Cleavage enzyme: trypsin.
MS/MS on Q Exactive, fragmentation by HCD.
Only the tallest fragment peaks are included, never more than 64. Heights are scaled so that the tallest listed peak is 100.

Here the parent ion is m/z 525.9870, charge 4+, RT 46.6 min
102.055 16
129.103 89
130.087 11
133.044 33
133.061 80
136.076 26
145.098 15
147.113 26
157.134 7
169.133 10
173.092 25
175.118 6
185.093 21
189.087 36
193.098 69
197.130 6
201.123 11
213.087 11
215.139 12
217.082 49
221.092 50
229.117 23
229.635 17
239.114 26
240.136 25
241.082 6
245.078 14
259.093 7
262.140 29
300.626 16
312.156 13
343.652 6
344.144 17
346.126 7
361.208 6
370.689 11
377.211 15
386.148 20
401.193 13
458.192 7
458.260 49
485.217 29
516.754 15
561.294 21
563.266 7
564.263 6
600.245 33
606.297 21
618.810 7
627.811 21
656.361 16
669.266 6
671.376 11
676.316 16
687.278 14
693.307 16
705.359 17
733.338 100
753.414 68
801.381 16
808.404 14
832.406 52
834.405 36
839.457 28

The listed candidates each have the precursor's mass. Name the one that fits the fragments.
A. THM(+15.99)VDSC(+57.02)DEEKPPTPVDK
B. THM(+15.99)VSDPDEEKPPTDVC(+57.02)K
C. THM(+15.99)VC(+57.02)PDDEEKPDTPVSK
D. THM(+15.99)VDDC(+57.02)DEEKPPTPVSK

Answer: A
Matches among the b and y ions: 16 for A, 6 for B, 4 for C and 6 for D.

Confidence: 99%
What each peak is:
147.113,y1 +K
262.140,y2 +D
361.208,y3 +V
458.260,y4 +P
229.635,y4++
656.361,y6 +PT
753.414,y7 +P
377.211,y7++
627.811,y11++
239.114,b2 +TH
386.148,b3 +M(+15.99)
485.217,b4 +V
600.245,b5 +D
300.626,b5++
687.278,b6 +S
344.144,b6++
129.103,y1-H2O
130.087,y1-NH3
561.294,y10-H2O++
618.810,y11-H2O++
669.266,b6-H2O
312.156,int. PVD
102.055,imm E
133.044,imm C(cam)